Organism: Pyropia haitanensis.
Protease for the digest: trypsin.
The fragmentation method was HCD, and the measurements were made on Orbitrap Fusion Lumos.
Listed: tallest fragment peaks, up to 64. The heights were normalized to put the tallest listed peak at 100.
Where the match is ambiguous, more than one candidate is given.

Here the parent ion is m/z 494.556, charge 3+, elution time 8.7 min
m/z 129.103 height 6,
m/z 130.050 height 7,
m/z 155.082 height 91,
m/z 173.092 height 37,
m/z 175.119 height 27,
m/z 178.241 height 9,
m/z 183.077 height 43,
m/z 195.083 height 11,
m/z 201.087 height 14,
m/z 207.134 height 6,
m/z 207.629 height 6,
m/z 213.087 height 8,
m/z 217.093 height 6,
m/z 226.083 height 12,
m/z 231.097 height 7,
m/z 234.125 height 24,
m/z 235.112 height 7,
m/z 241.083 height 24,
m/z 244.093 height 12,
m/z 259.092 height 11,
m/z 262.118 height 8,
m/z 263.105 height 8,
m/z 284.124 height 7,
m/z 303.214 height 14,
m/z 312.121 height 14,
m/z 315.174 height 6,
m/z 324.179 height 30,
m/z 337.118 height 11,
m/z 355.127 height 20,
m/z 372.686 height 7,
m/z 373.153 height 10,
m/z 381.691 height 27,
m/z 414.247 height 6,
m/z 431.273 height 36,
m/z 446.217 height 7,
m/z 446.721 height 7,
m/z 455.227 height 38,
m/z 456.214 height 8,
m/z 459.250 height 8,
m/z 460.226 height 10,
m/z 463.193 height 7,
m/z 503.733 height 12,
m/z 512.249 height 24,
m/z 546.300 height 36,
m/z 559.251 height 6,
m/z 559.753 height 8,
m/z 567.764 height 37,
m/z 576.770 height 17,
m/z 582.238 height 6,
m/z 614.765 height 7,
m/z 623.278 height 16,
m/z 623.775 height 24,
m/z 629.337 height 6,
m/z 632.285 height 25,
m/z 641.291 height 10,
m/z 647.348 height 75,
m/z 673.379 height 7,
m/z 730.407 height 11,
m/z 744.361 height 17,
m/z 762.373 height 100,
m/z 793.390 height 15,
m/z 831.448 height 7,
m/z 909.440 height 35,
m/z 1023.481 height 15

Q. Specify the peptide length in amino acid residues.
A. It has 12 residues.

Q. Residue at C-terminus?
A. R = arginine.

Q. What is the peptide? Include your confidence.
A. EAEENFDTDQKR (prob. 0.99)

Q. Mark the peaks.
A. [(762.373, "y6"), (647.348, "y5"), (183.077, "b2-H2O"), (455.227, "y7²⁺"), (173.092, "a2"), (567.764, "y9-H2O²⁺"), (431.273, "y3"), (546.300, "y4"), (909.440, "y7"), (324.179, "y5²⁺"), (175.119, "y1"), (381.691, "y6²⁺"), (632.285, "y10-H2O²⁺"), (241.083, "EE-H2O internal"), (512.249, "y8²⁺"), (234.125, "NF-CO internal"), (744.361, "y6-H2O"), (576.770, "y9²⁺"), (1023.481, "y8"), (303.214, "y2"), (312.121, "b3-H2O"), (201.087, "b2"), (503.733, "y8-NH3²⁺"), (244.093, "EN internal"), (226.083, "EN-H2O internal"), (259.092, "EE internal"), (641.291, "y10²⁺"), (263.105, "FD internal"), (262.118, "NF internal"), (372.686, "y6-H2O²⁺"), (231.097, "EE-CO internal"), (446.721, "y7-H2O²⁺ M+1"), (446.217, "y7-H2O²⁺"), (414.247, "y3-NH3"), (629.337, "y5-H2O"), (207.629, "y3-NH3²⁺"), (315.174, "y5-H2O²⁺")]

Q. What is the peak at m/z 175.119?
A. The signal at m/z 175.119 corresponds to y1, namely the last residue (R), charge 1+.